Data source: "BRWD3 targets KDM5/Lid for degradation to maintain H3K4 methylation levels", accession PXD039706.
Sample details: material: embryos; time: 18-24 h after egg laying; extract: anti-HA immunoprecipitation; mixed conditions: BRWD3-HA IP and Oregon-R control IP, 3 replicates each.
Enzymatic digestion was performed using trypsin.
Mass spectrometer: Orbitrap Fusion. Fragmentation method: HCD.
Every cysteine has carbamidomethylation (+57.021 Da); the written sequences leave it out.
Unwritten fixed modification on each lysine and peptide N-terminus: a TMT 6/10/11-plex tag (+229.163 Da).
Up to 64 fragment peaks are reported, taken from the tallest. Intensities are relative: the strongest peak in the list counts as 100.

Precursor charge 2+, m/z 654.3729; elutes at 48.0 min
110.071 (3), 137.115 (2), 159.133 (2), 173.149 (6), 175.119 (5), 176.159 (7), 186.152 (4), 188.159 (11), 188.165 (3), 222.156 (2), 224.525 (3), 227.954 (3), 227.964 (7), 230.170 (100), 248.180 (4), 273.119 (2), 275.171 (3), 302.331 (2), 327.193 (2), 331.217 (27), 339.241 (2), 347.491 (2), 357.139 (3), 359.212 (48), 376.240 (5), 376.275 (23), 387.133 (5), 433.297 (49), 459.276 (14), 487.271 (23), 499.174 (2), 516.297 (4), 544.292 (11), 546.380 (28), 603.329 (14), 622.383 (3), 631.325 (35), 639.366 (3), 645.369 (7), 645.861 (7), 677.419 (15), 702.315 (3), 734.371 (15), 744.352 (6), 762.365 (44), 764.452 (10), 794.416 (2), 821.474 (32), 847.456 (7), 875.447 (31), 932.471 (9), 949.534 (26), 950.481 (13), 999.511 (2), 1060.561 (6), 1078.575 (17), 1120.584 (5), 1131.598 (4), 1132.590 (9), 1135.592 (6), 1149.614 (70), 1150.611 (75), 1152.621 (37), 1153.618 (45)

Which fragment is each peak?
376.275,y1 +K
433.297,y2 +G
546.380,y3 +L
677.419,y4 +M
764.452,y5 +S
821.474,y6 +G
949.534,y7 +Q
359.212,b1 +E
487.271,b2 +Q
544.292,b3 +G
631.325,b4 +S
762.365,b5 +M
875.447,b6 +L
932.471,b7 +G
744.352,b5-H2O
331.217,a1
459.276,a2
516.297,a3
603.329,a4
734.371,a5
847.456,a6
645.369,p-H2O^2
645.861,p-NH3^2
273.119,QGS internal
230.170,cleaved tag

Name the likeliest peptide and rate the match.
EQGSMLGK, 99%

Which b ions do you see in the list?
b1, b2, b3, b4, b5, b6 and b7.